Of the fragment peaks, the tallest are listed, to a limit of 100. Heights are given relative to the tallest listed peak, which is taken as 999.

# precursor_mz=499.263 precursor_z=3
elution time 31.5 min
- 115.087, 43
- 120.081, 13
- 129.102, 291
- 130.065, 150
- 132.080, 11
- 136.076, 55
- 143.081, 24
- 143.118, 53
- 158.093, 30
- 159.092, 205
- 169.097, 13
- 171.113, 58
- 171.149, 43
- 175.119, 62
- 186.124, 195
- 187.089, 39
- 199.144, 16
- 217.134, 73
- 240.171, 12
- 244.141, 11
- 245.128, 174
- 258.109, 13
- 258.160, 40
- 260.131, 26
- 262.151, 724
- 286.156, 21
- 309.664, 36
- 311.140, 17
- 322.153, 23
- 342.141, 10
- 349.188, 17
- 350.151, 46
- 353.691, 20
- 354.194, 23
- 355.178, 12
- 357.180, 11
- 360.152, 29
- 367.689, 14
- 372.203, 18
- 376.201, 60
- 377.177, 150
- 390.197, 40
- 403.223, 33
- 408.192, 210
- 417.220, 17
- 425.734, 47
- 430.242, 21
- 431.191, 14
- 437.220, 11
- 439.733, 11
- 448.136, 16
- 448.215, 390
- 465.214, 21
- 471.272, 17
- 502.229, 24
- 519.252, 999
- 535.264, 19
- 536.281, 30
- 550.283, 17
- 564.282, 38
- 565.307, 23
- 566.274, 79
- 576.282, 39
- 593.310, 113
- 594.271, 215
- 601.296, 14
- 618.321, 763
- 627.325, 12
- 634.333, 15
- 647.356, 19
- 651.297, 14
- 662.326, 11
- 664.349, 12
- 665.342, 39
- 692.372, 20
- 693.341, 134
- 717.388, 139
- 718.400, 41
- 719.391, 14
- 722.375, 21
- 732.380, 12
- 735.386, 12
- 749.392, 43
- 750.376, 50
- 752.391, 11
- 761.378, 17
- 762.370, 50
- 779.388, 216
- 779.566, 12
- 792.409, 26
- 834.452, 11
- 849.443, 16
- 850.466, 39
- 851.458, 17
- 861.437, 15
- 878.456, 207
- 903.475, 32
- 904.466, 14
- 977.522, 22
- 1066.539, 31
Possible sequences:
* GKPFYWVVAADSR, 98%
Modified residues: none
Calculated monoisotopic mass: 1494.7619 Da
Backbone bonds with an ion: 10 of 12
Species: Cellulophaga lytica
Precursor neutral mass: 1494.767 Da
Fragment annotation: 175.119 y1+, 262.151 y2+, 377.177 y3+, 448.215 y4+, 519.252 y5+, 260.131 y5++, 618.321 y6+, 309.664 y6++, 717.388 y7+, 903.475 y8+, 1066.539 y9+, 186.124 b2+, 430.242 b4+, 593.310 b5+, 779.388 b6+, 390.197 b6++, 878.456 b7+, 439.733 b7++, 977.522 b8+, 158.093 y1-NH3+, 244.141 y2-H2O+, 245.128 y2-NH3+, 360.152 y3-NH3+, 431.191 y4-NH3+, 502.229 y5-NH3+, 601.296 y6-NH3+, 169.097 b2-NH3+, 576.282 b5-NH3+, 761.378 b6-H2O+, 762.370 b6-NH3+, 861.437 b7-NH3+, 850.466 a7+, 115.087 internal AA-CO, 143.081 internal AA, 143.118 internal VA-CO, 171.113 internal VA, 171.149 internal VV-CO, 199.144 internal VV, 258.109 internal AAD, 258.160 internal WV-CO, 286.156 internal WV, 311.140 internal FY, 322.153 internal YW-CO, 350.151 internal YW, 357.180 internal VAAD, 408.192 internal PFY, 594.271 internal PFYW, 693.341 internal PFYWV, 792.409 internal PFYWVV, 120.081 Imm-F, 136.076 Imm-Y, 159.092 Imm-W

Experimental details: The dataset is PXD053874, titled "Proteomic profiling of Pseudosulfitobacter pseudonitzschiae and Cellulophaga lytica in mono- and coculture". The study's record names Cellulophaga lytica and Pseudosulfitobacter pseudonitzschiae. The study examines how coculture on agar affects the proteomes of the marine bacteria Pseudosulfitobacter pseudonitzschiae SW and Cellulophaga lytica PlyA2, which interact through microbial hitchhiking. Monocultures of each strain and cocultures were grown on rich marine agar, with four biological replicate plates per condition, and analysed by label-free shotgun proteomics. Recorded for this sample: material: cells from agar colonies; medium: RMAR agar (1.2% agar). enzyme=trypsin. Run on Orbitrap Exploris 480, fragmented with HCD.